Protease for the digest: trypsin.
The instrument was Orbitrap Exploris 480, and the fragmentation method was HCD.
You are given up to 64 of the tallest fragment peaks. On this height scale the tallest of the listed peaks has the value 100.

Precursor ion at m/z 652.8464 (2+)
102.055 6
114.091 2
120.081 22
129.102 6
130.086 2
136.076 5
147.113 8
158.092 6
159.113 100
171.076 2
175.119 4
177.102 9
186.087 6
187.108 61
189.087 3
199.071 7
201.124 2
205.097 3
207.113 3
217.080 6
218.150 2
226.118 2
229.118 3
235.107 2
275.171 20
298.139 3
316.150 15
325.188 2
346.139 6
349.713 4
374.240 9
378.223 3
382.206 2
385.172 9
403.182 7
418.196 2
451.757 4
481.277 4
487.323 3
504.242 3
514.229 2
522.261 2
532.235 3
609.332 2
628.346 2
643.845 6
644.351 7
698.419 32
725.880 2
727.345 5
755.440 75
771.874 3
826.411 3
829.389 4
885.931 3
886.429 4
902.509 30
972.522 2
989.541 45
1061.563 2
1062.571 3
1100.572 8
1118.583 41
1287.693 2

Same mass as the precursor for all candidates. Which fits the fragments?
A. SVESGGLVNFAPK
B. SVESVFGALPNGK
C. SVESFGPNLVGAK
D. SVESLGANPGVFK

The answer is C. Count the b and y ions that match: 9 for A, 9 for B, 17 for C and 9 for D.

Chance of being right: 99%
Peak annotations: a2 159.113; y8 755.440; b2 187.108; y10 989.541; y11 1118.583; y7 698.419; y9 902.509; immonium F 120.081; y3 275.171; b3 316.150; b4-H2O 385.172; y4 374.240; internal FG-CO 177.102; y11-H2O 1100.572; y1 147.113; internal ES-H2O 199.071; b4 403.182; parent-H2O 2+ M+1 644.351; immonium E 102.055; y1-H2O 129.102; parent-H2O 2+ 643.845; internal ES 217.080; y7 2+ 349.713; y9 2+ 451.757; internal PNLVG 481.277; internal VE 229.118; y5 487.323; internal FG 205.097; b5-H2O 532.235; y8 2+ 378.223; internal SF-CO 207.113; internal ES-CO 189.087; b3-H2O 298.139; y2-NH3 201.124; internal PNL 325.188; internal SF 235.107; y1-NH3 130.086; y12 2+ 609.332; y2 218.150; y10-NH3 972.522; internal GPNL 382.206